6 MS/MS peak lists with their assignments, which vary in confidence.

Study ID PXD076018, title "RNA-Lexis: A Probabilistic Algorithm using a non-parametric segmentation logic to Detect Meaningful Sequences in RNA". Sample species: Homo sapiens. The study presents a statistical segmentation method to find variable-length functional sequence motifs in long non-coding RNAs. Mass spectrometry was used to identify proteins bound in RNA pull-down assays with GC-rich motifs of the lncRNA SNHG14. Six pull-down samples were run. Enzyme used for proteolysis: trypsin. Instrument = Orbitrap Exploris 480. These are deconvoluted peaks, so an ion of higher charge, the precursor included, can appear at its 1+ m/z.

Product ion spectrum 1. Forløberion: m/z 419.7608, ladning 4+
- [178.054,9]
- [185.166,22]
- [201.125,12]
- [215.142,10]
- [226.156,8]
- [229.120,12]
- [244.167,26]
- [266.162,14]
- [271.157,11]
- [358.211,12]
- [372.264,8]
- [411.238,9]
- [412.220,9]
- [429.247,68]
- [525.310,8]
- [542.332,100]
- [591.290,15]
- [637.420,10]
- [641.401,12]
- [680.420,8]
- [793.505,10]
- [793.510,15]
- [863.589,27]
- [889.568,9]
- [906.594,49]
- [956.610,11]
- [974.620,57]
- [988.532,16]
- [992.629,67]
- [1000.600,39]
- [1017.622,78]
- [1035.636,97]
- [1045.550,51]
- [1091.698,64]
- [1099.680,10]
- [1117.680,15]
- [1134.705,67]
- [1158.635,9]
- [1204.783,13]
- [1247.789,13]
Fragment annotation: {"b5": 542.332, "y8": 1035.636, "y8-H2O": 1017.622, "b4": 429.247, "y9": 1134.705, "y7": 906.594, "y2": 244.167, "y9-NH3": 1117.680, "HK internal": 266.162, "y10": 1247.789, "b3": 358.211, "VE internal": 229.120, "b6": 641.401, "VE-CO internal": 201.125, "y6": 793.505, "y7-NH3": 889.568, "b4-NH3": 412.220, "b4-H2O": 411.238, "y3": 372.264, "b5-NH3": 525.310, "y5": 680.420, "y2-H2O": 226.156}
Assignment: KQTALVELLK[+43.0058]HKPK (0.65); else KQTALVELLKHK[+43.0058]PK (0.15)

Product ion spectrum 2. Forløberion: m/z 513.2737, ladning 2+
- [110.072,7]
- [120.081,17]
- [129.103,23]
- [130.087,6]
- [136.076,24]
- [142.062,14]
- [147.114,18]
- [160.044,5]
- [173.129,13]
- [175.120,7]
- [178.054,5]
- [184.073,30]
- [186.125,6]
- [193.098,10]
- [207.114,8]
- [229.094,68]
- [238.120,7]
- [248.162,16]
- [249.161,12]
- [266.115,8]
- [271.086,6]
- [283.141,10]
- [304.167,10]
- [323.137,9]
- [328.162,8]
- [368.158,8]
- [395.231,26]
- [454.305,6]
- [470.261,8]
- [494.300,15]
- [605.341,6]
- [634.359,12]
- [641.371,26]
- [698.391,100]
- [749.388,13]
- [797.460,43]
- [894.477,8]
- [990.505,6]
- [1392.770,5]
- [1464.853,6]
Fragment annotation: {"y6": 698.391, "b2": 229.094, "y7": 797.460, "y3": 395.231, "y5": 641.371, "y1-H2O": 129.103, "y1": 147.114, "immonium F": 120.081, "y2": 248.162, "y4": 494.300, "VGF internal": 304.167, "b3": 328.162, "b4-NH3": 368.158, "y8-NH3": 894.477, "y1-NH3": 130.087}
Assignment: [+57.0215]-GNVGFVFTK (0.70)

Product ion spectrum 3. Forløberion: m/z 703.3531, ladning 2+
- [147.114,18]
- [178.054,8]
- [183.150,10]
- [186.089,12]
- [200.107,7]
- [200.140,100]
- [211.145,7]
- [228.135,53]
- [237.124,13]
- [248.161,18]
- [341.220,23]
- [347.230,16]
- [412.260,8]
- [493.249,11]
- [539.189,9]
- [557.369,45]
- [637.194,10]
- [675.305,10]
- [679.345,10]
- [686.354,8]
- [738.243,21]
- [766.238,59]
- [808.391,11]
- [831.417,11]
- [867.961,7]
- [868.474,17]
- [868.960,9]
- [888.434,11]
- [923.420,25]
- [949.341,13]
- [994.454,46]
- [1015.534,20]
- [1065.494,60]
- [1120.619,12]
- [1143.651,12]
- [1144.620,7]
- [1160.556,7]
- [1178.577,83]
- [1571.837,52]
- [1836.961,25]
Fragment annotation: {"a2": 200.140, "y12": 1178.577, "y11": 1065.494, "b2": 228.135, "y10": 994.454, "y9": 923.420, "b3": 341.220, "y1": 147.114, "y5": 493.249, "y8": 808.391, "y7": 679.345, "b4": 412.260}
Assignment: [+57.0215]-GILAADESVGSMAK (0.65)

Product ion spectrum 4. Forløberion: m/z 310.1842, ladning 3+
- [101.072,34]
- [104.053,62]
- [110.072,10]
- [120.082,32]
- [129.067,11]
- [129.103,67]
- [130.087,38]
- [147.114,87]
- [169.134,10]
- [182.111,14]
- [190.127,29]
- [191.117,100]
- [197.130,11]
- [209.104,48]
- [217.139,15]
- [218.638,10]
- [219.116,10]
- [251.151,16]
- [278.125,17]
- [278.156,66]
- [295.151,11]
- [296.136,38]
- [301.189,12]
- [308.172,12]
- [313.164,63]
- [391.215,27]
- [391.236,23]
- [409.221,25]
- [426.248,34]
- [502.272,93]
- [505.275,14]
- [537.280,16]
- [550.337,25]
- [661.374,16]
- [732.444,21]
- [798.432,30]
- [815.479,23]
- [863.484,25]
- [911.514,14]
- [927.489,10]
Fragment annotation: {"y1": 147.114, "y1-H2O": 129.103, "y1-NH3": 130.087, "immonium F": 120.082, "y7-NH3": 798.432, "b2": 251.151, "y6-NH3": 661.374, "y4-NH3": 505.275, "b3": 308.172, "y2-NH3": 301.189, "immonium H": 110.072}
Assignment: IHGVGFK[+43.0058]K (0.30)

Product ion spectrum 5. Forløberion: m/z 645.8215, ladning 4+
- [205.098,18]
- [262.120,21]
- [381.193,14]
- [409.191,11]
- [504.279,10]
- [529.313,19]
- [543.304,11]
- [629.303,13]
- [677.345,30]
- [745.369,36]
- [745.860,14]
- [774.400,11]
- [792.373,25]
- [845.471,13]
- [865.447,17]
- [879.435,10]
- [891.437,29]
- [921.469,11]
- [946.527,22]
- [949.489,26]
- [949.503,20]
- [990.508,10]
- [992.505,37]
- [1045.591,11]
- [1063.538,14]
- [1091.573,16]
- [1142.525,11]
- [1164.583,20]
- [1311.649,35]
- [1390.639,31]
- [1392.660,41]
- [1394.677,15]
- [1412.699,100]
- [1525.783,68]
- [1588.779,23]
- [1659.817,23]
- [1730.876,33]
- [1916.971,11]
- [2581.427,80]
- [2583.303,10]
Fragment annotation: {"b8": 992.505, "y12": 1390.639, "b5": 677.345, "y14": 1588.779, "y15": 1659.817, "b9": 1091.573, "b6": 774.400, "b7": 921.469}
Assignment: FREMIPFAVVGSDHEYQVN[+0.9840]GKR (0.85)

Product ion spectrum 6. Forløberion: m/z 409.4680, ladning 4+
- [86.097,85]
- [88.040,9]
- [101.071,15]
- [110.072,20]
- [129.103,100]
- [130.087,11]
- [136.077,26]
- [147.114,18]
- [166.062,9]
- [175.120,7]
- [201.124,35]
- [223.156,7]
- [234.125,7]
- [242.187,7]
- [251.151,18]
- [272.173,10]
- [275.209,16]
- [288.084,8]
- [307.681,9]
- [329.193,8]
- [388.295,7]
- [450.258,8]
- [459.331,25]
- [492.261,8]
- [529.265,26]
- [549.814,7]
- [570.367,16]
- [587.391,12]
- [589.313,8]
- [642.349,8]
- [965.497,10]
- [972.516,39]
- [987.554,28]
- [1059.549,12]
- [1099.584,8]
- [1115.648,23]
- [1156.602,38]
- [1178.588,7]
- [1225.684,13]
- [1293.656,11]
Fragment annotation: {"y1-H2O": 129.103, "immonium L/I": 86.097, "y7": 972.516, "y9": 1156.602, "a2": 201.124, "immonium H": 110.072, "y1": 147.114, "y8": 1059.549, "y1-NH3": 130.087, "y10": 1293.656, "a1": 88.040}
Assignment: DLLHPSPEEEK[+57.0215]RK (0.20); else DLLHPSPE[+57.0215]EEKRK (0.05); else DLLHPSPEEE[+57.0215]KRK (0.05); else DLLHPSPEE[+57.0215]EKRK (0.05)